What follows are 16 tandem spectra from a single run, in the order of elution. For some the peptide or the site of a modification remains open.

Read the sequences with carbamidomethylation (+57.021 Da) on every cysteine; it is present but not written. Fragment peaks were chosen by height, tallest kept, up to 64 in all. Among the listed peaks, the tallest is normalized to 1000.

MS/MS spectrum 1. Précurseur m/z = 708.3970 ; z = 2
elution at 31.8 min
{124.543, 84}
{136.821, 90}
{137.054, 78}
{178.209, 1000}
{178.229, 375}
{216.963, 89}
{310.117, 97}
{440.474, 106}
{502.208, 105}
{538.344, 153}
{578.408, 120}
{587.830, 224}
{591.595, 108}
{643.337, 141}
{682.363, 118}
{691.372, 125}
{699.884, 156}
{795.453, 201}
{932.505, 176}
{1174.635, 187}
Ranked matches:
* IQK(gg)HQEHILR (prob. 90%)
Explained peaks:
{124.543, 84} <?>
{136.821, 90} <?>
{137.054, 78} <?>
{178.209, 1000} <?>
{178.229, 375} <?>
{216.963, 89} <?>
{310.117, 97} <?>
{440.474, 106} <?>
{502.208, 105} <?>
{538.344, 153} <y4>
{578.408, 120} <?>
{587.830, 224} <y8^2>
{591.595, 108} <?>
{643.337, 141} <y9-NH3^2>
{682.363, 118} <?>
{691.372, 125} <?>
{699.884, 156} <prec-NH3^2>
{795.453, 201} <y6>
{932.505, 176} <y7>
{1174.635, 187} <y8>

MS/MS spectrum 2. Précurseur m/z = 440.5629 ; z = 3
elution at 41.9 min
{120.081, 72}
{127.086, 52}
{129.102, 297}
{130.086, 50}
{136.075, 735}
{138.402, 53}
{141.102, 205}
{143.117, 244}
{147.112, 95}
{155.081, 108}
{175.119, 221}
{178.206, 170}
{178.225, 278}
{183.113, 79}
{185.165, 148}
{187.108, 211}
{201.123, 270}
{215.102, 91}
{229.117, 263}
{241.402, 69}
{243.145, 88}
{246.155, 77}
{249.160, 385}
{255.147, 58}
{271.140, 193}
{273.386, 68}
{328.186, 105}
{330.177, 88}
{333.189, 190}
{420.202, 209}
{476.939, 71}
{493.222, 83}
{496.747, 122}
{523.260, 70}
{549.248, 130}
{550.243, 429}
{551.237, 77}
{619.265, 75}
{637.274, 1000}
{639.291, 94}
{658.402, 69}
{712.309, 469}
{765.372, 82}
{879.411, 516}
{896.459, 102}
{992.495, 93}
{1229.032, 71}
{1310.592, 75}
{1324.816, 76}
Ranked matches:
* LDVIK(gg)SGCSAR (prob. 99%)
Explained peaks:
{120.081, 72} <?>
{127.086, 52} <?>
{129.102, 297} <?>
{130.086, 50} <?>
{136.075, 735} <?>
{138.402, 53} <?>
{141.102, 205} <?>
{143.117, 244} <?>
{147.112, 95} <?>
{155.081, 108} <?>
{175.119, 221} <y1>
{178.206, 170} <?>
{178.225, 278} <?>
{183.113, 79} <?>
{185.165, 148} <?>
{187.108, 211} <?>
{201.123, 270} <a2>
{215.102, 91} <?>
{229.117, 263} <b2>
{241.402, 69} <?>
{243.145, 88} <?>
{246.155, 77} <y2>
{249.160, 385} <?>
{255.147, 58} <?>
{271.140, 193} <?>
{273.386, 68} <?>
{328.186, 105} <b3>
{330.177, 88} <?>
{333.189, 190} <y3>
{420.202, 209} <?>
{476.939, 71} <?>
{493.222, 83} <y4>
{496.747, 122} <y8^2>
{523.260, 70} <?>
{549.248, 130} <?>
{550.243, 429} <y5>
{551.237, 77} <?>
{619.265, 75} <y6-H2O>
{637.274, 1000} <y6>
{639.291, 94} <?>
{658.402, 69} <?>
{712.309, 469} <?>
{765.372, 82} <?>
{879.411, 516} <y7>
{896.459, 102} <?>
{992.495, 93} <y8>
{1229.032, 71} <?>
{1310.592, 75} <?>
{1324.816, 76} <?>

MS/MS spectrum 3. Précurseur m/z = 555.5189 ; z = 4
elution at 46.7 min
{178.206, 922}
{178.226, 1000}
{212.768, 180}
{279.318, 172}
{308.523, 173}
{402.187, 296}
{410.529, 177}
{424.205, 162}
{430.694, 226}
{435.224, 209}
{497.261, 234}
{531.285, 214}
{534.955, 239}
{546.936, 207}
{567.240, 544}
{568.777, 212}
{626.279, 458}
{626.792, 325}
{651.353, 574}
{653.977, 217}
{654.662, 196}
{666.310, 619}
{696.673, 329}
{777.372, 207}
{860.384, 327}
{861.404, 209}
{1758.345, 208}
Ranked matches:
* MKHEK(gg)TVDIYGHVTCMR (prob. 60%)
* MK(gg)HEKTVDIYGHVTCMR (prob. 40%)
Explained peaks (best match):
{178.206, 922} <?>
{178.226, 1000} <?>
{212.768, 180} <?>
{279.318, 172} <?>
{308.523, 173} <?>
{402.187, 296} <y6^2>
{410.529, 177} <?>
{424.205, 162} <?>
{430.694, 226} <y7^2>
{435.224, 209} <b6^2>
{497.261, 234} <?>
{531.285, 214} <?>
{534.955, 239} <?>
{546.936, 207} <?>
{567.240, 544} <y4>
{568.777, 212} <y9^2>
{626.279, 458} <y10^2>
{626.792, 325} <?>
{651.353, 574} <?>
{653.977, 217} <y15^3>
{654.662, 196} <?>
{666.310, 619} <y5>
{696.673, 329} <y16^3>
{777.372, 207} <b12^2>
{860.384, 327} <y7>
{861.404, 209} <?>
{1758.345, 208} <?>

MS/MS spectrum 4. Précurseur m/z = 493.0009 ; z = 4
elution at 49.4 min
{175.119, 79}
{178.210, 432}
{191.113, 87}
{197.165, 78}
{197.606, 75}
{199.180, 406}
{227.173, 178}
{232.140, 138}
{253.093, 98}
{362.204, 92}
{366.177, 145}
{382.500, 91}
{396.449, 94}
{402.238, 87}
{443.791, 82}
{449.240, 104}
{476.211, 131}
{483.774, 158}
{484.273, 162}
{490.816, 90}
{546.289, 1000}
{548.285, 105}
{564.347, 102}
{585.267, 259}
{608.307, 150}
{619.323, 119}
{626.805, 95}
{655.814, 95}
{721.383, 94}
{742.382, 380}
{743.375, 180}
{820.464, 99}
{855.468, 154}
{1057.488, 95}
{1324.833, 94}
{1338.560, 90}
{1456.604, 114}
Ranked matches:
* ILDHLEVSCNK(gg)PSTNK (prob. 90%)
Explained peaks:
{175.119, 79} <?>
{178.210, 432} <?>
{191.113, 87} <?>
{197.165, 78} <?>
{197.606, 75} <?>
{199.180, 406} <a2>
{227.173, 178} <b2>
{232.140, 138} <?>
{253.093, 98} <?>
{362.204, 92} <y3>
{366.177, 145} <int. LDH>
{382.500, 91} <?>
{396.449, 94} <?>
{402.238, 87} <?>
{443.791, 82} <?>
{449.240, 104} <y4>
{476.211, 131} <?>
{483.774, 158} <?>
{484.273, 162} <?>
{490.816, 90} <?>
{546.289, 1000} <y5>
{548.285, 105} <?>
{564.347, 102} <?>
{585.267, 259} <?>
{608.307, 150} <b15^3>
{619.323, 119} <?>
{626.805, 95} <?>
{655.814, 95} <?>
{721.383, 94} <b6>
{742.382, 380} <?>
{743.375, 180} <?>
{820.464, 99} <b7>
{855.468, 154} <?>
{1057.488, 95} <?>
{1324.833, 94} <?>
{1338.560, 90} <?>
{1456.604, 114} <?>

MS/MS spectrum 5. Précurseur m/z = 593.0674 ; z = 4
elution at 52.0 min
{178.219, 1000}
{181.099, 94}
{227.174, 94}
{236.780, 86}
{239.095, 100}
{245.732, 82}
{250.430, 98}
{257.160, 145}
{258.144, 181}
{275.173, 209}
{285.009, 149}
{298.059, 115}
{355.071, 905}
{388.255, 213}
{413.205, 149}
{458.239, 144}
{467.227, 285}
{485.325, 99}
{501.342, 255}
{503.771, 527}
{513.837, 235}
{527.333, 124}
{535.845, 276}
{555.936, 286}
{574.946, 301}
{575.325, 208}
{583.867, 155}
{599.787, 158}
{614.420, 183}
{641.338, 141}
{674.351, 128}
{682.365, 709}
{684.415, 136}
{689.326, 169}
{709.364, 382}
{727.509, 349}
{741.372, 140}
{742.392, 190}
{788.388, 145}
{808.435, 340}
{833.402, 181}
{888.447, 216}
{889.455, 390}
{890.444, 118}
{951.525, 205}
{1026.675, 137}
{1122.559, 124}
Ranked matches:
* KLERPPETPTVDPTVK(gg)YER (prob. 90%)
Explained peaks:
{178.219, 1000} <?>
{181.099, 94} <?>
{227.174, 94} <?>
{236.780, 86} <?>
{239.095, 100} <?>
{245.732, 82} <?>
{250.430, 98} <?>
{257.160, 145} <?>
{258.144, 181} <?>
{275.173, 209} <?>
{285.009, 149} <?>
{298.059, 115} <?>
{355.071, 905} <?>
{388.255, 213} <?>
{413.205, 149} <int. PTVD>
{458.239, 144} <?>
{467.227, 285} <y3>
{485.325, 99} <?>
{501.342, 255} <?>
{503.771, 527} <y7^2>
{513.837, 235} <?>
{527.333, 124} <b4>
{535.845, 276} <?>
{555.936, 286} <?>
{574.946, 301} <?>
{575.325, 208} <b10^2>
{583.867, 155} <?>
{599.787, 158} <?>
{614.420, 183} <?>
{641.338, 141} <?>
{674.351, 128} <?>
{682.365, 709} <b12^2>
{684.415, 136} <?>
{689.326, 169} <?>
{709.364, 382} <y4>
{727.509, 349} <?>
{741.372, 140} <?>
{742.392, 190} <?>
{788.388, 145} <?>
{808.435, 340} <y5>
{833.402, 181} <?>
{888.447, 216} <?>
{889.455, 390} <?>
{890.444, 118} <?>
{951.525, 205} <b8>
{1026.675, 137} <?>
{1122.559, 124} <?>

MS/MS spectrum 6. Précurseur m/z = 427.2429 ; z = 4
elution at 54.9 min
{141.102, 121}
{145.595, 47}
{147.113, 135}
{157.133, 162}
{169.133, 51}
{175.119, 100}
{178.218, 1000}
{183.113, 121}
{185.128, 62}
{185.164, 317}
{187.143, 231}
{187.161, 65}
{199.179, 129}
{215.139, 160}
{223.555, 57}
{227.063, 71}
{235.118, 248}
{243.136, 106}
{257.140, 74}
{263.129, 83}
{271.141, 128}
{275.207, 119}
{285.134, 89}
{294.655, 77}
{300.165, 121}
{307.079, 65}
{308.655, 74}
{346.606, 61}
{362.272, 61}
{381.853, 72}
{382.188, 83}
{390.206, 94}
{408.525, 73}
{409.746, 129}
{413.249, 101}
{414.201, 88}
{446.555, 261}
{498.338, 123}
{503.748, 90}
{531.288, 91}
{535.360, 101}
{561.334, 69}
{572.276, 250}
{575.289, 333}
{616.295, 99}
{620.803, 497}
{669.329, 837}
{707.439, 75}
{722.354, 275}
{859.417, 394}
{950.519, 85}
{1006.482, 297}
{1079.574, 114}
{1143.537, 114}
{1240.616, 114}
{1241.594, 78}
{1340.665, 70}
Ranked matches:
* GK(gg)LTLEDQATFIKK (prob. 90%)
Explained peaks:
{141.102, 121} <?>
{145.595, 47} <?>
{147.113, 135} <y1>
{157.133, 162} <?>
{169.133, 51} <?>
{175.119, 100} <?>
{178.218, 1000} <?>
{183.113, 121} <?>
{185.128, 62} <?>
{185.164, 317} <?>
{187.143, 231} <?>
{187.161, 65} <?>
{199.179, 129} <?>
{215.139, 160} <?>
{223.555, 57} <?>
{227.063, 71} <?>
{235.118, 248} <?>
{243.136, 106} <?>
{257.140, 74} <?>
{263.129, 83} <?>
{271.141, 128} <?>
{275.207, 119} <y2>
{285.134, 89} <?>
{294.655, 77} <?>
{300.165, 121} <b2>
{307.079, 65} <?>
{308.655, 74} <?>
{346.606, 61} <?>
{362.272, 61} <?>
{381.853, 72} <?>
{382.188, 83} <?>
{390.206, 94} <?>
{408.525, 73} <?>
{409.746, 129} <y7-NH3^2>
{413.249, 101} <b3>
{414.201, 88} <?>
{446.555, 261} <?>
{498.338, 123} <?>
{503.748, 90} <?>
{531.288, 91} <y9-H2O^2>
{535.360, 101} <y4>
{561.334, 69} <?>
{572.276, 250} <?>
{575.289, 333} <?>
{616.295, 99} <?>
{620.803, 497} <?>
{669.329, 837} <?>
{707.439, 75} <y6>
{722.354, 275} <?>
{859.417, 394} <?>
{950.519, 85} <y8>
{1006.482, 297} <?>
{1079.574, 114} <y9>
{1143.537, 114} <?>
{1240.616, 114} <?>
{1241.594, 78} <?>
{1340.665, 70} <?>
Further peaks fit a co-eluting peptide: VLSAPPHFHFGQTNR (4+), giving 175.12 y1 | 390.21 y3 | 575.29 y5 | 722.35 y6 | 859.42 y7 | 1006.48 y8 | 1143.54 y9

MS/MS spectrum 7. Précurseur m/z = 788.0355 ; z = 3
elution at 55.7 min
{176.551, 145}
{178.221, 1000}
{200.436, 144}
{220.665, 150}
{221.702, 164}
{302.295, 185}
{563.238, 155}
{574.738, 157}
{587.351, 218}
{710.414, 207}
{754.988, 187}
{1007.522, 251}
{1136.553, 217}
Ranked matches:
* AIHEQMNCK(gg)EYQEDLALR (prob. 60%)
Explained peaks:
{176.551, 145} <?>
{178.221, 1000} <?>
{200.436, 144} <?>
{220.665, 150} <?>
{221.702, 164} <?>
{302.295, 185} <?>
{563.238, 155} <?>
{574.738, 157} <?>
{587.351, 218} <y5>
{710.414, 207} <?>
{754.988, 187} <?>
{1007.522, 251} <y8>
{1136.553, 217} <y9>

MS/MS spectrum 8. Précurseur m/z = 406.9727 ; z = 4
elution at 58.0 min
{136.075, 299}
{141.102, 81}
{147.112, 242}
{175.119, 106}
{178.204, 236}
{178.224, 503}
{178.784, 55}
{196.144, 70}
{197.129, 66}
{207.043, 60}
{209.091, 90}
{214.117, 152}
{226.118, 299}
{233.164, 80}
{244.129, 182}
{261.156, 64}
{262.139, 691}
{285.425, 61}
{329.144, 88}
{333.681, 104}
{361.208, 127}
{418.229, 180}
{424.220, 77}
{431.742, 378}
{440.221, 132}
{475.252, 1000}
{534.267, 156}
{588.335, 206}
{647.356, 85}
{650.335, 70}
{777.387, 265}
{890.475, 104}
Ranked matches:
* DKYK(gg)QIFLGGVDK (prob. 60%)
* DK(gg)YKQIFLGGVDK (prob. 40%)
Explained peaks (best match):
{136.075, 299} <imm(Y)>
{141.102, 81} <?>
{147.112, 242} <y1>
{175.119, 106} <?>
{178.204, 236} <?>
{178.224, 503} <?>
{178.784, 55} <?>
{196.144, 70} <?>
{197.129, 66} <?>
{207.043, 60} <?>
{209.091, 90} <?>
{214.117, 152} <int. GGV>
{226.118, 299} <b2-H2O>
{233.164, 80} <?>
{244.129, 182} <b2>
{261.156, 64} <?>
{262.139, 691} <y2>
{285.425, 61} <?>
{329.144, 88} <int. GGVD>
{333.681, 104} <?>
{361.208, 127} <y3>
{418.229, 180} <y4>
{424.220, 77} <?>
{431.742, 378} <?>
{440.221, 132} <?>
{475.252, 1000} <y5>
{534.267, 156} <int. YK(gg)Q>
{588.335, 206} <y6>
{647.356, 85} <?>
{650.335, 70} <?>
{777.387, 265} <b5>
{890.475, 104} <b6>

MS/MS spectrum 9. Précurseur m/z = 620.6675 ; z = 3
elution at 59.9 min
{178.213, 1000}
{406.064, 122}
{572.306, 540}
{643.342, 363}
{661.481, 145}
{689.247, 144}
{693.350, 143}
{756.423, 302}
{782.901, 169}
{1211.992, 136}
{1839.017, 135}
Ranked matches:
* AAVSQYEK(gg)IIAPAEQK (prob. 60%)
Explained peaks:
{178.213, 1000} <?>
{406.064, 122} <?>
{572.306, 540} <y5>
{643.342, 363} <y6>
{661.481, 145} <?>
{689.247, 144} <?>
{693.350, 143} <?>
{756.423, 302} <y7>
{782.901, 169} <?>
{1211.992, 136} <?>
{1839.017, 135} <?>

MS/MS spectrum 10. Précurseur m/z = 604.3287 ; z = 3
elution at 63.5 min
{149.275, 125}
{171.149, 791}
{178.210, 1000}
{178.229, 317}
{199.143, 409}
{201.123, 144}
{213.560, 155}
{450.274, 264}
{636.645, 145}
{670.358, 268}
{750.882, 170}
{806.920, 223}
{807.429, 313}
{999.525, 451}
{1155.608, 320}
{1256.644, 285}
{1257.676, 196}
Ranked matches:
* VVLDQTGVSK(gg)GYGFVK (prob. 90%)
Explained peaks:
{149.275, 125} <?>
{171.149, 791} <a2>
{178.210, 1000} <?>
{178.229, 317} <?>
{199.143, 409} <b2>
{201.123, 144} <?>
{213.560, 155} <?>
{450.274, 264} <y4>
{636.645, 145} <?>
{670.358, 268} <y6>
{750.882, 170} <?>
{806.920, 223} <y14^2>
{807.429, 313} <y14^2 isotope>
{999.525, 451} <y8>
{1155.608, 320} <y10>
{1256.644, 285} <y11>
{1257.676, 196} <?>

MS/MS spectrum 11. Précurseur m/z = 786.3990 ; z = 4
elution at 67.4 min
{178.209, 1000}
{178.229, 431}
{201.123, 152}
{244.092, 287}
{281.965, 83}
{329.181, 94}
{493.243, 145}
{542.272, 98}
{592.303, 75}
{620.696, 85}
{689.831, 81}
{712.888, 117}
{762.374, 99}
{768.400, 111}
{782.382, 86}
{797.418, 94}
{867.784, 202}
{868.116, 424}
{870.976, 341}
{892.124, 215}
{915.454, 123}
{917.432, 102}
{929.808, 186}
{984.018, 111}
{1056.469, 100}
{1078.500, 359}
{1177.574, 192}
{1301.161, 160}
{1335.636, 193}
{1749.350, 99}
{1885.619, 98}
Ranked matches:
* GADINAPDK(gg)HHITPLLSAVYEGHVSCVK (prob. 90%)
Explained peaks:
{178.209, 1000} <?>
{178.229, 431} <?>
{201.123, 152} <?>
{244.092, 287} <b3>
{281.965, 83} <?>
{329.181, 94} <?>
{493.243, 145} <y4>
{542.272, 98} <?>
{592.303, 75} <y5>
{620.696, 85} <?>
{689.831, 81} <?>
{712.888, 117} <?>
{762.374, 99} <?>
{768.400, 111} <?>
{782.382, 86} <b14-H2O^2>
{797.418, 94} <?>
{867.784, 202} <y22^3>
{868.116, 424} <y22^3 isotope>
{870.976, 341} <?>
{892.124, 215} <?>
{915.454, 123} <?>
{917.432, 102} <?>
{929.808, 186} <?>
{984.018, 111} <?>
{1056.469, 100} <?>
{1078.500, 359} <y9>
{1177.574, 192} <y10>
{1301.161, 160} <y22^2>
{1335.636, 193} <y12>
{1749.350, 99} <?>
{1885.619, 98} <?>

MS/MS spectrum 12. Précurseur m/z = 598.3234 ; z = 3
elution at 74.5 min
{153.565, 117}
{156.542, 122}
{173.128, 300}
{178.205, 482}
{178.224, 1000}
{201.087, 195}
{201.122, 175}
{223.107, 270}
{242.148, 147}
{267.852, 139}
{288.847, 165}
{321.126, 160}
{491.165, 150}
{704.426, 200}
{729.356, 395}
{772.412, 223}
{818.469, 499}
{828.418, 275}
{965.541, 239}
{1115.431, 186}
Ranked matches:
* K(gg)GTDVNVFNTILTTR (prob. 90%)
Explained peaks:
{153.565, 117} <?>
{156.542, 122} <?>
{173.128, 300} <?>
{178.205, 482} <?>
{178.224, 1000} <?>
{201.087, 195} <?>
{201.122, 175} <?>
{223.107, 270} <?>
{242.148, 147} <?>
{267.852, 139} <?>
{288.847, 165} <?>
{321.126, 160} <?>
{491.165, 150} <?>
{704.426, 200} <y6>
{729.356, 395} <b6>
{772.412, 223} <?>
{818.469, 499} <y7>
{828.418, 275} <b7>
{965.541, 239} <y8>
{1115.431, 186} <?>

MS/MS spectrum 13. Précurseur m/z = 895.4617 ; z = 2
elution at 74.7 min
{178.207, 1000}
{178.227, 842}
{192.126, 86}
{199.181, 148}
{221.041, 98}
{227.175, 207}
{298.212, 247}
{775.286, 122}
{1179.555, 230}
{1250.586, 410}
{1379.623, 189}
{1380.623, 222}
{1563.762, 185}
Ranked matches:
* ILALEADMTK(gg)WEQK (prob. 80%)
* ILALEADMTKWEQK(gg) (prob. 10%)
Explained peaks (best match):
{178.207, 1000} <?>
{178.227, 842} <?>
{192.126, 86} <?>
{199.181, 148} <a2>
{221.041, 98} <?>
{227.175, 207} <b2>
{298.212, 247} <b3>
{775.286, 122} <?>
{1179.555, 230} <y8>
{1250.586, 410} <y9>
{1379.623, 189} <y10>
{1380.623, 222} <y10 isotope>
{1563.762, 185} <y12>

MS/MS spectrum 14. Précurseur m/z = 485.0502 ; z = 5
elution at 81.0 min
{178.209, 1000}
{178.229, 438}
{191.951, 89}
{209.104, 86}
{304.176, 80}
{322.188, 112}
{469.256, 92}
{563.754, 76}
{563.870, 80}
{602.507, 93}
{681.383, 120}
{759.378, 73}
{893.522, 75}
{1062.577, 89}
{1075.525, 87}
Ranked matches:
* HALFQPCDGEM(ox)IIVLHFHLK (prob. 90%)
Explained peaks:
{178.209, 1000} <?>
{178.229, 438} <?>
{191.951, 89} <?>
{209.104, 86} <b2>
{304.176, 80} <b3-H2O>
{322.188, 112} <b3>
{469.256, 92} <b4>
{563.754, 76} <?>
{563.870, 80} <?>
{602.507, 93} <?>
{681.383, 120} <y5>
{759.378, 73} <?>
{893.522, 75} <?>
{1062.577, 89} <?>
{1075.525, 87} <?>

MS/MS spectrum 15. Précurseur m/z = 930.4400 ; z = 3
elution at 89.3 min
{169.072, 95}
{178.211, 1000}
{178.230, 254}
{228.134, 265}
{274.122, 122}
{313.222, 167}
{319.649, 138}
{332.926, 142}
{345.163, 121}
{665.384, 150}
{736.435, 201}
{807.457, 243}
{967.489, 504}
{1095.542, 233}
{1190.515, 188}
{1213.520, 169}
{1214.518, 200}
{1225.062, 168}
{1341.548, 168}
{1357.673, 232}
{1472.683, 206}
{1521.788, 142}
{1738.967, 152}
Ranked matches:
* GGILANK(gg)QNCFDDFQCAAEYLIK (prob. 90%)
Explained peaks:
{169.072, 95} <?>
{178.211, 1000} <?>
{178.230, 254} <?>
{228.134, 265} <b3>
{274.122, 122} <?>
{313.222, 167} <?>
{319.649, 138} <?>
{332.926, 142} <?>
{345.163, 121} <?>
{665.384, 150} <y5>
{736.435, 201} <y6>
{807.457, 243} <y7>
{967.489, 504} <y8>
{1095.542, 233} <y9>
{1190.515, 188} <?>
{1213.520, 169} <?>
{1214.518, 200} <?>
{1225.062, 168} <y19^2>
{1341.548, 168} <?>
{1357.673, 232} <?>
{1472.683, 206} <y12>
{1521.788, 142} <?>
{1738.967, 152} <?>

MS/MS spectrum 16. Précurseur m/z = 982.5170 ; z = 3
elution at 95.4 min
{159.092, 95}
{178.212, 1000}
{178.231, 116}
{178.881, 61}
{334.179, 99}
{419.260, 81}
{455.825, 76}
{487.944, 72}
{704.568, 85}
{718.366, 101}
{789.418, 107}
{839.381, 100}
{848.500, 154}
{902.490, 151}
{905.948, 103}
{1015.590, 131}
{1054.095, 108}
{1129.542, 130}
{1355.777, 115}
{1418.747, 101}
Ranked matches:
* YLGLYNDPNSNPK(gg)IVQLLAGVADQTK (prob. 90%)
Explained peaks:
{159.092, 95} <?>
{178.212, 1000} <?>
{178.231, 116} <?>
{178.881, 61} <?>
{334.179, 99} <b3>
{419.260, 81} <?>
{455.825, 76} <?>
{487.944, 72} <?>
{704.568, 85} <?>
{718.366, 101} <y7>
{789.418, 107} <y8>
{839.381, 100} <b7>
{848.500, 154} <?>
{902.490, 151} <y9>
{905.948, 103} <?>
{1015.590, 131} <y10>
{1054.095, 108} <y19^2>
{1129.542, 130} <?>
{1355.777, 115} <y13>
{1418.747, 101} <?>

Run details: organism=Homo sapiens. Sample details: strain: HEK293T; material: cells; genotype: mysterin RING finger mutant (H4014N) overexpression; extract: K-ε-GG ubiquitin remnant peptide enrichment. Protease used: trypsin. Tandem mass spectra were obtained on Orbitrap Fusion Lumos by means of HCD fragmentation.